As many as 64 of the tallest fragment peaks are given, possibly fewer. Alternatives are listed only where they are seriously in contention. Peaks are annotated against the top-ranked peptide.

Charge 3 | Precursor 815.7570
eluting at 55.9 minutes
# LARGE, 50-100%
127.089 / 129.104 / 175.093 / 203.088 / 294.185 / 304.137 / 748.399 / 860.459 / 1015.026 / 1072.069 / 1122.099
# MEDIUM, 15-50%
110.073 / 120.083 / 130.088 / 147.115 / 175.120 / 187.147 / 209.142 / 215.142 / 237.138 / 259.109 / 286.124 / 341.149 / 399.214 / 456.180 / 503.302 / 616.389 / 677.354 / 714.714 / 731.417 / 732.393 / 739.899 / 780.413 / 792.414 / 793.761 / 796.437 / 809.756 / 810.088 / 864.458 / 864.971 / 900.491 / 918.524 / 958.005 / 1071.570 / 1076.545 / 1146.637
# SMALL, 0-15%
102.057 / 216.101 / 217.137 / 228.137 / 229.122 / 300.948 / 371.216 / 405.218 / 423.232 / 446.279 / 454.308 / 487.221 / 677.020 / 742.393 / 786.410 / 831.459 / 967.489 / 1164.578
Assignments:
102.057 Imm-E
110.073 Imm-H
120.083 Imm-F
129.104 y(1)-H2O
130.088 y(1)-NH3
147.115 y(1)
175.093 a(2)
187.147 int(TL-CO)
203.088 b(2)
215.142 int(TL)
228.137 int(LN)
286.124 b(3)-H2O
294.185 y(2)
304.137 b(3)
341.149 int(PDQ)
399.214 b(4)-H2O
405.218 y(3)-H2O
423.232 y(3)
714.714 y(18)^3
739.899 y(12)^2
748.399 y(19)^3
796.437 y(13)^2
809.756 p-H2O^3
810.088 p-NH3^3
864.458 y(7)
864.971 y(14)^2
900.491 y(15)^2
958.005 y(16)^2
967.489 b(9)
1015.026 y(17)^2
1071.570 y(18)^2
1072.069 y(18)^2 isotope
1076.545 y(9)
1122.099 y(19)^2
Best match: AMTLNDAHIFVRPDQIAEEFK (99%)
Calculated monoisotopic mass: 2444.2158 Da
Intensity explained: 67%
Bond coverage: 13 of 20
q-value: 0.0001
Taxon: Brochothrix thermosphacta
Measured neutral mass: 2444.249 Da
Another precursor seems to contribute: HVVGLEGANSAEIDPETKHPIIALLPDQNGVEDLGGTLR (5+), giving b(2) 237.138, y(4) 446.279, y(5) 503.302, y(6) 616.389, y(7) 731.417, y(8) 860.459, b(12) 1164.578

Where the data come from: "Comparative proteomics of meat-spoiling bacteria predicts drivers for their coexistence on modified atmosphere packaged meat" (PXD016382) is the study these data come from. Digested with trypsin. Tandem mass spectra were obtained on Q Exactive HF-X by means of HCD fragmentation.